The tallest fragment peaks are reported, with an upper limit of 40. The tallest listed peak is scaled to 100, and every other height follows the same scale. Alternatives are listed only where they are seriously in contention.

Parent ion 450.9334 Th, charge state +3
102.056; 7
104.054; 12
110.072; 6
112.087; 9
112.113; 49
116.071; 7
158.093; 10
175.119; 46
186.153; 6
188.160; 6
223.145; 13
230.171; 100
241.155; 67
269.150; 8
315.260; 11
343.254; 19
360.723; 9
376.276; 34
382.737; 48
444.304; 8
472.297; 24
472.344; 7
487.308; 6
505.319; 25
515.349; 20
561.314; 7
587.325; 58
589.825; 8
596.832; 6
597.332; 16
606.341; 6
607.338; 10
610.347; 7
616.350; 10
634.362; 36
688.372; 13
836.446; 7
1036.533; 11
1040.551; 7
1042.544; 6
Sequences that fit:
* [+229.1629]-LEDTMK[+229.1629]R, 0.99
Mods: a TMT 6/10/11-plex tag on the N-terminus and a TMT 6/10/11-plex tag on K6 | Chemical formula: C52[13C]8H105N13[15N]2O17S | Error: +3.0 ppm | Intensity explained: 50% | Source protein: Carnitine O-palmitoyltransferase 2, mitochondrial (Cpt2, P52825) | Location: 57-63 | Taxon: Mus musculus | Observed mass: 1349.778 Da
Matched peaks:
175.12,y1
382.74,y4^2+
343.25,b1
472.30,b2
587.33,b3
688.37,b4
158.09,y1-NH3
515.35,y2-NH3
315.26,a1
444.30,a2
102.06,E immonium
104.05,M immonium
112.09,R-NH3 immonium
230.17,tag ion

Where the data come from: Taxonomy: Mus musculus. Sample conditions: material: skeletal muscle. The digesting enzyme was trypsin. Spectra from Q Exactive HF.